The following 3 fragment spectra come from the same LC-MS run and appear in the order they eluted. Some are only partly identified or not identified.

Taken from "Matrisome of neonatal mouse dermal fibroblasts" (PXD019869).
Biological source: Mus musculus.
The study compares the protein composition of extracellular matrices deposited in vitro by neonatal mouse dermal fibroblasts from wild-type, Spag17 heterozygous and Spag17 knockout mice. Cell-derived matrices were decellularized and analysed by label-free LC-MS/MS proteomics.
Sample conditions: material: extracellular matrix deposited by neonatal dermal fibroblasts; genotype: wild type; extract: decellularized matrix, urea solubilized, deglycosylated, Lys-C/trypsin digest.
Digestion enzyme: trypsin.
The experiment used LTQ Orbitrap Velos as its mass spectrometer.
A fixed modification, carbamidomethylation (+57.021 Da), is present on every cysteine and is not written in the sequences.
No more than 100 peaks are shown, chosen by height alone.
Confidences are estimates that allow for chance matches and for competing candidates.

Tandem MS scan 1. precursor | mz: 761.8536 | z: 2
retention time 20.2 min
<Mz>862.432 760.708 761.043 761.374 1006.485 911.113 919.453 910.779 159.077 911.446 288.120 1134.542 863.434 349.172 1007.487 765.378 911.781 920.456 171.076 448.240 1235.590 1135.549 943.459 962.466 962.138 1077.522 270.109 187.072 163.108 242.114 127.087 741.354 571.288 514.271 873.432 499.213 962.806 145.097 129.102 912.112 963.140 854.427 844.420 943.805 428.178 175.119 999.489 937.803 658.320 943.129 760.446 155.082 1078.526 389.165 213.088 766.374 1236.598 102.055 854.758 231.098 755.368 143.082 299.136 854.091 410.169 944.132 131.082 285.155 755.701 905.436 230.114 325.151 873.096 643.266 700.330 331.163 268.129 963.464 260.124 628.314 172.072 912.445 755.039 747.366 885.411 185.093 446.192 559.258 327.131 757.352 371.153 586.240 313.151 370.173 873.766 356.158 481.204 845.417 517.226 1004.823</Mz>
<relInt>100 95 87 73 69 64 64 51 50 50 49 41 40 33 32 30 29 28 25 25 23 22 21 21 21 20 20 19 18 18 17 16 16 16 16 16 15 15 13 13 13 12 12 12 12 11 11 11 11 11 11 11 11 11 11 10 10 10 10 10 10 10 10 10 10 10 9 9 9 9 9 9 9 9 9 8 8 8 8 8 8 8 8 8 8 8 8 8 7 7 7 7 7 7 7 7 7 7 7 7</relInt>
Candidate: not identified

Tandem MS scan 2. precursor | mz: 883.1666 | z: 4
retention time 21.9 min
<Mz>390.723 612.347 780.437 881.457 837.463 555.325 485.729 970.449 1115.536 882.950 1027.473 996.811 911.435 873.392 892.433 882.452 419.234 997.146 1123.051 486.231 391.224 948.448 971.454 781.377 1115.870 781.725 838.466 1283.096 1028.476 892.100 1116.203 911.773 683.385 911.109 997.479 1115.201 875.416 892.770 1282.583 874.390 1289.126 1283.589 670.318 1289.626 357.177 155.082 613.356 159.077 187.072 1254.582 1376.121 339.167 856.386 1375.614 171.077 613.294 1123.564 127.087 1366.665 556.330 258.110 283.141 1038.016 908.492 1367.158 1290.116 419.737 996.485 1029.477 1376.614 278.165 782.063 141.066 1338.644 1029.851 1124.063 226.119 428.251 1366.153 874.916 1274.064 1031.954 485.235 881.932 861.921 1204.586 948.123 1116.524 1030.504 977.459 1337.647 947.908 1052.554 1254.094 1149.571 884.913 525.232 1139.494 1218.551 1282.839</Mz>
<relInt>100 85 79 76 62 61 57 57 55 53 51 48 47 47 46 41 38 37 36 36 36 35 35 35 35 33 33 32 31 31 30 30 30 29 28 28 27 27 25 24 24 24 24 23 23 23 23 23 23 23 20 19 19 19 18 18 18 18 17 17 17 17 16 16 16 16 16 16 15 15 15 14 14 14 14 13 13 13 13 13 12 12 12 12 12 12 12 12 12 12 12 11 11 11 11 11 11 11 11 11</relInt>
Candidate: GEP[+15.9949]GSVGAQGPP[+15.9949]GPSGEEGKRGSP[+15.9949]GEAGSAGPAGPP[+15.9949]GLR
Match probability: 0.35
Fragment ions: [(159.077, "a2"), (187.072, "b2"), (226.119, "int. AGP"), (258.110, "int. P[+15.9949]GS"), (278.165, "y5++"), (283.141, "int. QGP"), (339.167, "int. AGPP[+15.9949]"), (357.177, "int. P[+15.9949]GSV"), (390.723, "y8++"), (391.224, "y8++ isotope"), (419.234, "y9++"), (419.737, "y9++ isotope"), (485.235, "int. P[+15.9949]GSVGA"), (525.232, "b6-H2O"), (555.325, "y5"), (556.330, "y5 isotope"), (612.347, "y6"), (613.356, "y6 isotope"), (683.385, "y7"), (780.437, "y8"), (837.463, "y9"), (838.466, "y9 isotope"), (856.386, "b10"), (861.921, "y19++"), (892.100, "y29+++"), (892.433, "y29+++ isotope"), (892.770, "y29+++ 2nd isotope"), (908.492, "y10"), (911.109, "y30+++"), (977.459, "y32+++"), (996.485, "y33+++"), (996.811, "y33+++ isotope"), (997.146, "y33+++ 2nd isotope"), (997.479, "y33+++ 3rd isotope"), (1052.554, "y12"), (1115.201, "y37+++"), (1115.536, "y37+++ isotope"), (1115.870, "y37+++ 2nd isotope"), (1116.203, "y37+++ 3rd isotope"), (1289.126, "y28++"), (1289.626, "y28++ isotope"), (1290.116, "y28++ 2nd isotope"), (1337.647, "y29++"), (1366.153, "y30++"), (1366.665, "y30++ isotope"), (1367.158, "y30++ 2nd isotope"), (1375.614, "b31++"), (1376.121, "b31++ isotope"), (1376.614, "b31++ 2nd isotope")]

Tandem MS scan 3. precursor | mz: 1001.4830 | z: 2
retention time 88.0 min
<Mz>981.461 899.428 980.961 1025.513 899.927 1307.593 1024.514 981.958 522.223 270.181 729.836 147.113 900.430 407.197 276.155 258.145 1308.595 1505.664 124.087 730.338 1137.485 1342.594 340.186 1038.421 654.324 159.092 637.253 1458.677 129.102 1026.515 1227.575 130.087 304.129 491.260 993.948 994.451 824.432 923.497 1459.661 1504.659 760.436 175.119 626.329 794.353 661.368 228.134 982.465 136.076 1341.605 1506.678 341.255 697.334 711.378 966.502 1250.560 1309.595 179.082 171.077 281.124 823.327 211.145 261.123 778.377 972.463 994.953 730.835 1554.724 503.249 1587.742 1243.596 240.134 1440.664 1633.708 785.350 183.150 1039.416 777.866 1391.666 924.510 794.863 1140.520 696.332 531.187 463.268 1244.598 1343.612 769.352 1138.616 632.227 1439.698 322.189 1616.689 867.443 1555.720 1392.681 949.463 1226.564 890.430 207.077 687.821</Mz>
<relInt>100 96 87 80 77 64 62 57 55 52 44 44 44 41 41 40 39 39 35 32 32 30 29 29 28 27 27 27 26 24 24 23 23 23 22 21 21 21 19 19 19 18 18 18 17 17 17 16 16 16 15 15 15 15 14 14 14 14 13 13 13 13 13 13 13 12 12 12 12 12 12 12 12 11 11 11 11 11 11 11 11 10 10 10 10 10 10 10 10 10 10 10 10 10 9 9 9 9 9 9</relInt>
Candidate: VGLVQ[+0.9840]YN[+0.9840]SDPTDEFFLR
Match probability: 0.45
Other candidates: VGLVQYN[+0.9840]SDPTDEFFLR isolated at M+1 - 0.40
From protein: Collagen alpha-3(VI) chain (Col6a3, E9PWQ3)
Location: 1675-1691
Fragment ions (top candidate): [(129.102, "a2"), (136.076, "imm Y"), (175.119, "y1"), (270.181, "b3"), (661.368, "b6"), (711.378, "y5"), (1024.514, "y8"), (1025.513, "y8 isotope"), (1026.515, "y8 2nd isotope"), (1226.564, "y10"), (1341.605, "y11"), (1504.659, "y12"), (1616.689, "y13-NH3"), (1633.708, "y13")]